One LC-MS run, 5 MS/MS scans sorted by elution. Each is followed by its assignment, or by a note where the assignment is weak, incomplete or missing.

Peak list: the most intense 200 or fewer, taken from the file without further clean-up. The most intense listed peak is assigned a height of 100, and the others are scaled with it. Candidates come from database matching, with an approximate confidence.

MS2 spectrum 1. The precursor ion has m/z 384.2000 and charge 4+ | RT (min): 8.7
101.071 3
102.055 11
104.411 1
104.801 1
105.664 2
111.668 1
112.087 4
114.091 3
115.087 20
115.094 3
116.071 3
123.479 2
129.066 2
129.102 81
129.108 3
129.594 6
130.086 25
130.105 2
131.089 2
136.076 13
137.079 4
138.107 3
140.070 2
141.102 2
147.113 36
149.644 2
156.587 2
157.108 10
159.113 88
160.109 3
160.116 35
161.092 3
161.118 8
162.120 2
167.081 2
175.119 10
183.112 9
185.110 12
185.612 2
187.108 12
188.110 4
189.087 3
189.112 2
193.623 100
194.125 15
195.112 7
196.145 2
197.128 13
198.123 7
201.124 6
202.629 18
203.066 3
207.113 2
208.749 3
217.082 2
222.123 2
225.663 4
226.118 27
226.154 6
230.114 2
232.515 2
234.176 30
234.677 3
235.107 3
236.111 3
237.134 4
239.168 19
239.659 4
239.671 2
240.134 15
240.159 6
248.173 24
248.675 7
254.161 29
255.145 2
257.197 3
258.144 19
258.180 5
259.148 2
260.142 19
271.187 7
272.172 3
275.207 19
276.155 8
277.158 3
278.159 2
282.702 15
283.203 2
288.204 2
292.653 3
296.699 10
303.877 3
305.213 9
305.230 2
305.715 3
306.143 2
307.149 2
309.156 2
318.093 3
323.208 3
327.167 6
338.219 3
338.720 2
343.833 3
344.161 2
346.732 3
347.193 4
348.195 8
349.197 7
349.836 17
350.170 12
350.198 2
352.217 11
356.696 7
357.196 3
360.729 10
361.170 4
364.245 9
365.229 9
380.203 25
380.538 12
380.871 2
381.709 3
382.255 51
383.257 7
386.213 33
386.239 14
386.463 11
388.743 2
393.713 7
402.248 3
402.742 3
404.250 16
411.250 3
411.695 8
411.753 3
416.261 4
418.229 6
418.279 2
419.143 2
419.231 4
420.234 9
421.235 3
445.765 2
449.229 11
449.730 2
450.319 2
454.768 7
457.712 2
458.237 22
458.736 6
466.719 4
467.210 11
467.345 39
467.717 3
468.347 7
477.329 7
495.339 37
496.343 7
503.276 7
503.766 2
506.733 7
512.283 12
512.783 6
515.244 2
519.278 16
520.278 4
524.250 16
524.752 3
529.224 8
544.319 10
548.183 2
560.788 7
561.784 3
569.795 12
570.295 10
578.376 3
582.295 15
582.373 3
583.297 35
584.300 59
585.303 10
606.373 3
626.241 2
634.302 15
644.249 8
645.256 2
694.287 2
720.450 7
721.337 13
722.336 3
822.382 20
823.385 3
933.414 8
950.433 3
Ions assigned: no ion series assigned
Top hit: unassigned
Precursor neutral mass: 1532.771 Da

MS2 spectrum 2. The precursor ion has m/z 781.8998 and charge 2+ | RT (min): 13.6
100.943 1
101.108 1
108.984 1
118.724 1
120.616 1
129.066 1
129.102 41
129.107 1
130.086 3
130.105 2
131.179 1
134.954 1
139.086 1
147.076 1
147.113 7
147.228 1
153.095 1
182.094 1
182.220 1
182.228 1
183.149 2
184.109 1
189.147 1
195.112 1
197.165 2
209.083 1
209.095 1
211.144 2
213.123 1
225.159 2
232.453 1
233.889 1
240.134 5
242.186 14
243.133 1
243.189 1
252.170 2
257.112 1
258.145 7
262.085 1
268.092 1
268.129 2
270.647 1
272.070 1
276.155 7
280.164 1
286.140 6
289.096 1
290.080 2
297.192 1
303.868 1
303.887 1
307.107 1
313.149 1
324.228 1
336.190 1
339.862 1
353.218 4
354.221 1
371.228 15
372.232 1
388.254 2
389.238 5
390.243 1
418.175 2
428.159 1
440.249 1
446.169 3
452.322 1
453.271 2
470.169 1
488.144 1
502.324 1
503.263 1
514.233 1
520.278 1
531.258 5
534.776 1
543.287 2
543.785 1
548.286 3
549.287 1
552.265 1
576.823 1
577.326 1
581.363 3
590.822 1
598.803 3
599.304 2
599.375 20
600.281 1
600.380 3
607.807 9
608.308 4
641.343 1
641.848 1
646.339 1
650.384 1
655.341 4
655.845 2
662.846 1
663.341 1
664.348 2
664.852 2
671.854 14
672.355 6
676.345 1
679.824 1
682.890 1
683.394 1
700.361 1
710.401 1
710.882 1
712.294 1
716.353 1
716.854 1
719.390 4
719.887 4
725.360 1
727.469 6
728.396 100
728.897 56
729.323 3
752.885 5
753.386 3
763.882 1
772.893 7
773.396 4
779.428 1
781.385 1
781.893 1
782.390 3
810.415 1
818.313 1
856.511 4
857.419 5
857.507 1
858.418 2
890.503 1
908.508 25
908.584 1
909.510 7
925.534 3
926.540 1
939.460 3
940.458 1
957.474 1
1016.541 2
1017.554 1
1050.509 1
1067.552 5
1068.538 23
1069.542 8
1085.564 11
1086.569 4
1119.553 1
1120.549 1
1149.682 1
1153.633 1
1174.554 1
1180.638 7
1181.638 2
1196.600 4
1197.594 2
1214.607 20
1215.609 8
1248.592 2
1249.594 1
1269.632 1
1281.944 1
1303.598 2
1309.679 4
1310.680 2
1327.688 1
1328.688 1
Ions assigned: no ion series assigned
Top hit: no reliable match
Precursor neutral mass: 1561.785 Da

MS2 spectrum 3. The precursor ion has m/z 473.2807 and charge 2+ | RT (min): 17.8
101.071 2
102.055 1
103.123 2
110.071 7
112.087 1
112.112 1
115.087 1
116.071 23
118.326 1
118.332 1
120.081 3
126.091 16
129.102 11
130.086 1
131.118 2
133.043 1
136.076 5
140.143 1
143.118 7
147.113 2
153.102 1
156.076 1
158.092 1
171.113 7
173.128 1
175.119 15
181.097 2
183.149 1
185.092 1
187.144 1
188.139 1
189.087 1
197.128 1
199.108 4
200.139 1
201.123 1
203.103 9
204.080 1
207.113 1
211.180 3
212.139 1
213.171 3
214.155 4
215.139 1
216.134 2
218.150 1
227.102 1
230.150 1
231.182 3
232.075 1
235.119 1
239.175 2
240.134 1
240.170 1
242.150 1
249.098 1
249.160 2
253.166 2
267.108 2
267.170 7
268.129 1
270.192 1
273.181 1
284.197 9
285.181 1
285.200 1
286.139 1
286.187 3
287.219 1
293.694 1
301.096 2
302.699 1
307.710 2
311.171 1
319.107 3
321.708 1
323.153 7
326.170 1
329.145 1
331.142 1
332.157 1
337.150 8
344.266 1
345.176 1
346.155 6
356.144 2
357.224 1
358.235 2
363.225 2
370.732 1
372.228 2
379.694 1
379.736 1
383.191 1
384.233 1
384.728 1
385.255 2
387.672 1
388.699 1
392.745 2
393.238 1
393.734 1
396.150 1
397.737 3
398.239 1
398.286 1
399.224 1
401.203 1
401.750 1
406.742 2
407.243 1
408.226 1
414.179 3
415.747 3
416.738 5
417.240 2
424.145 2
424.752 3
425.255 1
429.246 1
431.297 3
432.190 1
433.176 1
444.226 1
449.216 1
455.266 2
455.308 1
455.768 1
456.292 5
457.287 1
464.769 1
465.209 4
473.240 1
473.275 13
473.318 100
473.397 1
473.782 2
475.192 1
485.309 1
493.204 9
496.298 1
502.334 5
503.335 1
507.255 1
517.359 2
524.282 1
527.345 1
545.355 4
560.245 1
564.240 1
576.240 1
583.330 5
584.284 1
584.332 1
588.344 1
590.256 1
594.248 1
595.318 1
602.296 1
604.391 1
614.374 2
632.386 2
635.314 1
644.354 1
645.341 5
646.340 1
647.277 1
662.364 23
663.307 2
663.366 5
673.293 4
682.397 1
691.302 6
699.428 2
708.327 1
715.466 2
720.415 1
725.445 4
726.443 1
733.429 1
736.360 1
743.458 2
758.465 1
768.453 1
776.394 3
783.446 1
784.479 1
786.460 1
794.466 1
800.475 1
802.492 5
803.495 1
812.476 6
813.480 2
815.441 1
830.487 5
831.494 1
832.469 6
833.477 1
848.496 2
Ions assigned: y1 = 116.071; y2 = 203.103; y4 = 401.203; y7 = 832.469; y7(2+) = 416.738; b2 = 270.192; b3 = 398.286; b4 = 545.355; b4(2+) = 273.181; b5(2+) = 321.708; b6 = 743.458; b6(2+) = 372.228; b7 = 830.487; b7(2+) = 415.747; y2-H2O = 185.092; y3-H2O = 286.139; y4-H2O = 383.191; y7-NH3 = 815.441; y7-NH3(2+) = 408.226; b2-NH3 = 253.166; b4-H2O = 527.345; b6-H2O = 725.445; b6-H2O(2+) = 363.225; b7-H2O = 812.476; b7-H2O(2+) = 406.742; a4 = 517.359; a7 = 802.492; precursor-NH3(2+) = 464.769; precursor(2+) = 473.275; R-NH3 immonium = 112.087; F immonium = 120.081; b7-H2O(2+) iso1 = 407.243; y7(2+) iso1 = 417.240; b6-H2O iso1 = 726.443; a7 iso1 = 803.495; b7-H2O iso1 = 813.480; b7 iso1 = 831.494; y7 iso1 = 833.477
Top hit: LRKFPTSP
Posterior probability: 95%
Organism: Homo sapiens
Precursor neutral mass: 944.547 Da
Looks chimeric with: KGSSFQTVSALHR (3+), giving y1 = 175.119; y4 = 496.298; b5 = 507.255; y5 = 583.330; b6 = 635.314; y6 = 682.397; b7 = 736.360; y7 = 783.446

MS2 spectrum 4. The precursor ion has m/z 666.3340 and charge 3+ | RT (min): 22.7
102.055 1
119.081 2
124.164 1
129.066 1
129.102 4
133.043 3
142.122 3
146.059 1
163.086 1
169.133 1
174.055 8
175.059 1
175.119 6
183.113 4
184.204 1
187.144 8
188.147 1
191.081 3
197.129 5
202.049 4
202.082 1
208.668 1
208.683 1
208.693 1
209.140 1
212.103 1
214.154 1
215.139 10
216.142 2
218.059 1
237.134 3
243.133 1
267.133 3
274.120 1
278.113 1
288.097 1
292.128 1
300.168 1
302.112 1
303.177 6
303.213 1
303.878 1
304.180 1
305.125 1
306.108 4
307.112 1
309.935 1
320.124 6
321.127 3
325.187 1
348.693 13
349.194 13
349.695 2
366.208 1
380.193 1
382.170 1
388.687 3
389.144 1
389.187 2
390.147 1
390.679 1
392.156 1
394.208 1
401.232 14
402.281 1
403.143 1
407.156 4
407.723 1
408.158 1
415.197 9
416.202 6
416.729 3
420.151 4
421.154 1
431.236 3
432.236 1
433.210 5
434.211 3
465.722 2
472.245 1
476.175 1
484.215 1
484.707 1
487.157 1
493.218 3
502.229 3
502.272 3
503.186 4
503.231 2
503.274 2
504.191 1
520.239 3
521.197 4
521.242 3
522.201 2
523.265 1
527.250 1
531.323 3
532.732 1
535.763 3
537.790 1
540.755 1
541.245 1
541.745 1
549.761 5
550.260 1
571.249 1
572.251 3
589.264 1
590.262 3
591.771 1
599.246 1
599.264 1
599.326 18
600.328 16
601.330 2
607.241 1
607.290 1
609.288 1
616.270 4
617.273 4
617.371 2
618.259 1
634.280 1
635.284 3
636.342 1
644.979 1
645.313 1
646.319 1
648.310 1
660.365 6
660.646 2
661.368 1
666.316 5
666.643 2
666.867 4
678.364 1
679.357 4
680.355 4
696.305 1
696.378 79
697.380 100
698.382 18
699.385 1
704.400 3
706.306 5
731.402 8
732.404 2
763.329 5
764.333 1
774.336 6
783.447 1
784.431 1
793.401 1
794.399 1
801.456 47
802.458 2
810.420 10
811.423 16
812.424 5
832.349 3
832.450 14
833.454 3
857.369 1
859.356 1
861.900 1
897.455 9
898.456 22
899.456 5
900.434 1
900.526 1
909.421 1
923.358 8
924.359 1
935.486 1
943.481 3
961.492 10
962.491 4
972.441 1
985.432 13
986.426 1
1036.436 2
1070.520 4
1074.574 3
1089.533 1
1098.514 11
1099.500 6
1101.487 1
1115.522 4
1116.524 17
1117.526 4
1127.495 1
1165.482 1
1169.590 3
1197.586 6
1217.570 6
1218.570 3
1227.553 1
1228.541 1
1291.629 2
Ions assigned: no ion series assigned
Top hit: unidentified
Precursor neutral mass: 1995.980 Da

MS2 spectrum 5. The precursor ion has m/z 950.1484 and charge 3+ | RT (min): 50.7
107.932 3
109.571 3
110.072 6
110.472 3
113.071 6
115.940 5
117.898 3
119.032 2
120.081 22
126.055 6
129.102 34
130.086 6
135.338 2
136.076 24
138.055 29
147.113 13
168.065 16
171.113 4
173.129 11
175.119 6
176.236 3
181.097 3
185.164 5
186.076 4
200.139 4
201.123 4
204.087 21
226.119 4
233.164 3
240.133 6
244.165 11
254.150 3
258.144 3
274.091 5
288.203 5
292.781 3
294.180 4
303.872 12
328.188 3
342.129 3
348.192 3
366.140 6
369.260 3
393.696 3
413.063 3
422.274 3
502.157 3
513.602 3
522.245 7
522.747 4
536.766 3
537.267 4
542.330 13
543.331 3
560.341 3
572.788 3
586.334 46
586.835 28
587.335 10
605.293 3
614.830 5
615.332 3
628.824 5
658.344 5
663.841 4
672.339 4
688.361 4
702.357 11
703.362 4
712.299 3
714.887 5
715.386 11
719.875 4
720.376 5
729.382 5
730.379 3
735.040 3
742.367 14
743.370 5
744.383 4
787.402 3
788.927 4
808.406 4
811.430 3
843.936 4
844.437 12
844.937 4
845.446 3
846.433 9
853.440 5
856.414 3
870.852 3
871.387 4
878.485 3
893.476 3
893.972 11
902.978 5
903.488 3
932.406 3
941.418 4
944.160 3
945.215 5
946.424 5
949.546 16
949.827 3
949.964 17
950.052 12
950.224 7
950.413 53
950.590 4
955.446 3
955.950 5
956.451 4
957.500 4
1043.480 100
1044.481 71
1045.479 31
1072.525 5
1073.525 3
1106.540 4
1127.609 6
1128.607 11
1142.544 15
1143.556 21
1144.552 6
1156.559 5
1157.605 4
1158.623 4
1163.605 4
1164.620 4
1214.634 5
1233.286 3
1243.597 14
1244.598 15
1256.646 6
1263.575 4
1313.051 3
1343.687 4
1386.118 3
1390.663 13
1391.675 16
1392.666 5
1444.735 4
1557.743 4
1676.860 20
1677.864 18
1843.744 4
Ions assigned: no ion series assigned
Top hit: unassigned
Precursor neutral mass: 2847.423 Da

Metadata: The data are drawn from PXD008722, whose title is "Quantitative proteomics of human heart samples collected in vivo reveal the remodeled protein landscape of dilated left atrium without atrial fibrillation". The analysed material came from Homo sapiens. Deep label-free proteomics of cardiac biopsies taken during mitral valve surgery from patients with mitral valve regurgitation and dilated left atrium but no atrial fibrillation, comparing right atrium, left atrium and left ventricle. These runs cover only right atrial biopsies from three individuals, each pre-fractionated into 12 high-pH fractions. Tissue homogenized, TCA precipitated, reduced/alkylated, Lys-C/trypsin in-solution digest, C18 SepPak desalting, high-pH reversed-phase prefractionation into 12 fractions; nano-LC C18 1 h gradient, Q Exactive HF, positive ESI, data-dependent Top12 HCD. Sample details: material: right atrium biopsy; clinical group: mitral valve regurgitation; fraction: 7. Proteins were proteolysed with trypsin. Note that fragmentation was by HCD.